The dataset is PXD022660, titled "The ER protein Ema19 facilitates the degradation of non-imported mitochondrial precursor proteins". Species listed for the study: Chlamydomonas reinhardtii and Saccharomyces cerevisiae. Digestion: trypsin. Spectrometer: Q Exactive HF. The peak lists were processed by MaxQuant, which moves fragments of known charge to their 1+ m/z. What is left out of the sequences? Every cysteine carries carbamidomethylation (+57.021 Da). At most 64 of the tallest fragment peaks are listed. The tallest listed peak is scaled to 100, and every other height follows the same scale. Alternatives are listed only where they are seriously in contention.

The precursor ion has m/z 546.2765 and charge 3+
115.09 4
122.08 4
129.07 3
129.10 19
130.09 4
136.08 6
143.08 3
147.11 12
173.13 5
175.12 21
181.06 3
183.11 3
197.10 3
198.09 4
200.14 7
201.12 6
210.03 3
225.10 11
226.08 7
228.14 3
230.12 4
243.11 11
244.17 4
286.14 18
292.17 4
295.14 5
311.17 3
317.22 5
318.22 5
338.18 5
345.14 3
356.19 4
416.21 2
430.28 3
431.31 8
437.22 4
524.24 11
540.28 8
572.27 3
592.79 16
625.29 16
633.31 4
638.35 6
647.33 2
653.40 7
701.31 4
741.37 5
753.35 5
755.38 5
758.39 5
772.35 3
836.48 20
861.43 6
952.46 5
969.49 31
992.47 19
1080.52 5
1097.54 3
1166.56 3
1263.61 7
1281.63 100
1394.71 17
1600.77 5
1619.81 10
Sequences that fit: {"QNLPSQPNPNESRR": "almost certain, 99%"}
Mods: none | Molecular formula: C66H109N25O24 | Calculated mass: 1635.8077 Da | Mass error: -0.0 ppm | Bonds covered: 7 of 13 | From protein: Cytoplasmic 60S subunit biogenesis factor REH1 (REH1, Q06709) | Residues: 363-376 | Organism: Saccharomyces cerevisiae | Precursor neutral mass: 1635.808 Da
Matched peaks:
115.09 4 none
122.08 4 none
129.07 3 none
129.10 19 none
130.09 4 none
136.08 6 none
143.08 3 none
147.11 12 none
173.13 5 none
175.12 21 y1
181.06 3 none
183.11 3 none
197.10 3 none
198.09 4 none
200.14 7 internal-NL-CO
201.12 6 none
210.03 3 none
225.10 11 b2-H2O
226.08 7 b2-NH3
228.14 3 internal-NL
230.12 4 none
243.11 11 b2
244.17 4 none
286.14 18 none
292.17 4 none
295.14 5 none
311.17 3 none
317.22 5 none
318.22 5 none
338.18 5 b3-H2O
345.14 3 none
356.19 4 b3
416.21 2 none
430.28 3 none
431.31 8 none
437.22 4 internal-QPNP
524.24 11 internal-PSQPN
540.28 8 b5
572.27 3 none
592.79 16 y10 2+
625.29 16 none
633.31 4 none
638.35 6 none
647.33 2 none
653.40 7 none
701.31 4 none
741.37 5 y6-NH3
753.35 5 none
755.38 5 none
758.39 5 y6
772.35 3 none
836.48 20 none
861.43 6 none
952.46 5 y8-NH3
969.49 31 y8
992.47 19 none
1080.52 5 y9-NH3
1097.54 3 y9
1166.56 3 y10-H2O
1263.61 7 y11-H2O
1281.63 100 y11
1394.71 17 y12
1600.77 5 none
1619.81 10 none